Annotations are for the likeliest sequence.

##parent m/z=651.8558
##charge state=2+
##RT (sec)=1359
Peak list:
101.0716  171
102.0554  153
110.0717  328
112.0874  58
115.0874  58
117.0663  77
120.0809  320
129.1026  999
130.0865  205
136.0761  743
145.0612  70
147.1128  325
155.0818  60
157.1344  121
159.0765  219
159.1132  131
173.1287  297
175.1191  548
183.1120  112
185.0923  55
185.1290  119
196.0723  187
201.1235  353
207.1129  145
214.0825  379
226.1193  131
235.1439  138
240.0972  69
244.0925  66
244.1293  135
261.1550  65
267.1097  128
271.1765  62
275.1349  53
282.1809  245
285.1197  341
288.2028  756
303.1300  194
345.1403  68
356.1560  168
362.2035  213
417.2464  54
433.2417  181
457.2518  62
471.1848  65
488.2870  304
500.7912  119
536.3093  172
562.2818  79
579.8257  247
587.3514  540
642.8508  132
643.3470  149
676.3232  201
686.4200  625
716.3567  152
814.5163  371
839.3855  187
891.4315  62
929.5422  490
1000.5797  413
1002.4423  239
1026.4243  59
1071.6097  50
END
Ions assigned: imm(E) at 102.06, imm(R-NH3) at 112.09, a2 at 117.07, b2 at 145.06, internal SA at 159.08, y1 at 175.12, b3-H2O at 214.08, internal DK at 244.13, y2-NH3 at 271.18, a4 at 275.13, b4-H2O at 285.12, y2 at 288.20, b4 at 303.13, internal SAAD at 345.14, b5-H2O at 356.16, y3 at 417.25, b6-H2O at 471.18, y4 at 488.29, y9²⁺ at 500.79, y10²⁺ at 536.31, y11²⁺ at 579.83, y5 at 587.35, prec-H2O²⁺ at 642.85, prec-NH3²⁺ at 643.35, y6 at 686.42, b8 at 716.36, y7 at 814.52, y8 at 929.54, y9 at 1000.58, y10 at 1071.61
First choice: GSSAADKVVAEIR (0.99)
Molecular formula: C54H95N17O20
Cleavages seen: 11 of 12
Protein match: Peroxisomal multifunctional enzyme type 2 (Hsd17b4, P51660)
Location: 51-63
Species: Mus musculus
Precursor neutral mass: 1301.697 Da

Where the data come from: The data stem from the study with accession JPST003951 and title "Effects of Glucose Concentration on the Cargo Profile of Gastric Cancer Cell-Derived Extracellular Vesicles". The sample comes from Mus musculus. The study asks how glucose availability shapes the cargo of extracellular vesicles released by gastric cancer cells. GAN-KP mouse gastric cancer cells were cultured in normal glucose, high glucose or long-term high glucose (a model of chronic diabetes), and EVs from the conditioned media were profiled by proteomics and transcriptomics. Sample conditions: strain: GAN-KP gastric cancer cells; material: extracellular vesicles from conditioned medium. Digested with trypsin. Run on Q Exactive.